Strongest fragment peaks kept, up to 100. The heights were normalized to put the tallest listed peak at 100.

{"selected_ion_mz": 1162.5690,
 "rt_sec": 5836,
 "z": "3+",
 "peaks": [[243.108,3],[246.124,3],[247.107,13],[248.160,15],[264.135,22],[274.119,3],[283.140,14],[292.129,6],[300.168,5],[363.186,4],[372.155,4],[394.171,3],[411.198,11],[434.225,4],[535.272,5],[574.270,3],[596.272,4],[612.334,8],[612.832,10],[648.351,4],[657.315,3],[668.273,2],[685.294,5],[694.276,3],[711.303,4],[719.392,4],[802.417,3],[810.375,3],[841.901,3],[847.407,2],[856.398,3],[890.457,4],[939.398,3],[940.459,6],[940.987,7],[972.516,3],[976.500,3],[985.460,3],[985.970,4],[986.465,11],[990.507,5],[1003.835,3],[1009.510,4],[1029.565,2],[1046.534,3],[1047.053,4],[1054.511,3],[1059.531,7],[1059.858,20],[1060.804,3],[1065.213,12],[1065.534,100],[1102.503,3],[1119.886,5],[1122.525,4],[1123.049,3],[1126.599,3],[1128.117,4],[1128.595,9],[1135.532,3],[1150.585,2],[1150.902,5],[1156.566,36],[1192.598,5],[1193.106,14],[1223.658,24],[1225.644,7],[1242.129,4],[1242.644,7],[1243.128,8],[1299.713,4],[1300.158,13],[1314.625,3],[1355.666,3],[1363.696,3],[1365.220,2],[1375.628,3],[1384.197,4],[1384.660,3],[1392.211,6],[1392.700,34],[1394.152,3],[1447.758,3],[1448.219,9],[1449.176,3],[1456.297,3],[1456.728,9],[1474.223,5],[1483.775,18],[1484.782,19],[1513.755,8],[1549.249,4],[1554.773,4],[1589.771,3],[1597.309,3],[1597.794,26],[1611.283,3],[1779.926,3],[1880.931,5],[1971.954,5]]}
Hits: no reliable match

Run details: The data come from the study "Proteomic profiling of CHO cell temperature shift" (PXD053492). The sample was taken from Cricetulus griseus. Conditions of this sample: strain: CHO-K1 (monoclonal antibody producing); material: cells; medium: SFM-II; treatment: 37 °C (no shift). Enzyme: trypsin. Mass spectrometer Orbitrap Eclipse, fragmentation HCD.